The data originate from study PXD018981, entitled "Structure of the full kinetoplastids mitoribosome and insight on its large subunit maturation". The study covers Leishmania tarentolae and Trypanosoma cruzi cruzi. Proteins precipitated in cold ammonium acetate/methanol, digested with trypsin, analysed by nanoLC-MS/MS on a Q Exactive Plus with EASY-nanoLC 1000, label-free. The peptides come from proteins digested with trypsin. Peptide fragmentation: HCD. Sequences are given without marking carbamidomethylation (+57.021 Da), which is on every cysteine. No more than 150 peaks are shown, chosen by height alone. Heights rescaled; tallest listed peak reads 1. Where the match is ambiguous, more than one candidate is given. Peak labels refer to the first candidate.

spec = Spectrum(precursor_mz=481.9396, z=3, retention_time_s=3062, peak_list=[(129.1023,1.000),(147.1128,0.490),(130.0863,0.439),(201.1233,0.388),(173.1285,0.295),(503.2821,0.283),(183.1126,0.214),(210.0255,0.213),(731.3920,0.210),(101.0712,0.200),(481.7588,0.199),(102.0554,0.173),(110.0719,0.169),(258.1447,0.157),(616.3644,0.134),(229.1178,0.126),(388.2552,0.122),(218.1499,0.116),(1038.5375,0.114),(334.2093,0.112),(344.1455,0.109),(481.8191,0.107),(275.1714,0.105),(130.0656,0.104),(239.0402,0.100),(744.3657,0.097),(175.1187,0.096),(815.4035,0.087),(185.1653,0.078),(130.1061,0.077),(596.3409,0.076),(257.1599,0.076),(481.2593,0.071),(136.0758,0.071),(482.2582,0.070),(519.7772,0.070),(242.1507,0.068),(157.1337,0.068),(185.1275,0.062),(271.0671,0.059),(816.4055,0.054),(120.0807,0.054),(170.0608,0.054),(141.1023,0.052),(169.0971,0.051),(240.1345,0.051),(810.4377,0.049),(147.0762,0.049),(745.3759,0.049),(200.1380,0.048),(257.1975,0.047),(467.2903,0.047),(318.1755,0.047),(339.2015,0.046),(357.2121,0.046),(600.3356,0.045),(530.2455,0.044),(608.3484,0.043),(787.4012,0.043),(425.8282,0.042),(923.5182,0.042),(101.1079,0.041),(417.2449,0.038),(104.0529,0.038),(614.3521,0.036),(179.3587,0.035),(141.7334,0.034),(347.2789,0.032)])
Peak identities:
* 101.0712 = immonium Q
* 101.1079 = immonium K
* 102.0554 = a1
* 129.1023 = y1-H2O
* 130.0863 = y1-NH3
* 130.1061 = y1-H2O M+1
* 147.1128 = y1
* 201.1233 = a2
* 229.1178 = b2
* 242.1507 = int. LQ
* 257.1599 = y2-H2O
* 257.1975 = int. KK
* 258.1447 = y2-NH3
* 275.1714 = y2
* 339.2015 = b3-H2O
* 344.1455 = int. EVD
* 357.2121 = b3
* 388.2552 = y3
* 503.2821 = y4
* 519.7772 = b9-H2O²⁺
* 596.3409 = b5-H2O
* 608.3484 = y10²⁺
* 614.3521 = b5
* 616.3644 = y5
* 731.3920 = y6
* 810.4377 = b7-H2O
* 923.5182 = b8-H2O
* 1038.5375 = b9-H2O
Interpretation: EVKKEVDLDLQK, probability 0.99
Share of listed intensity explained: 59%; Bond coverage: 9 of 11; Protein: pyruvate dehydrogenase (acetyl-transferring) (LtaPh_1813400, A0A640KF87); Taxon: Leishmania tarentolae; Precursor neutral mass: 1442.797 Da; Order taken from the database: E1-V2, K4-E5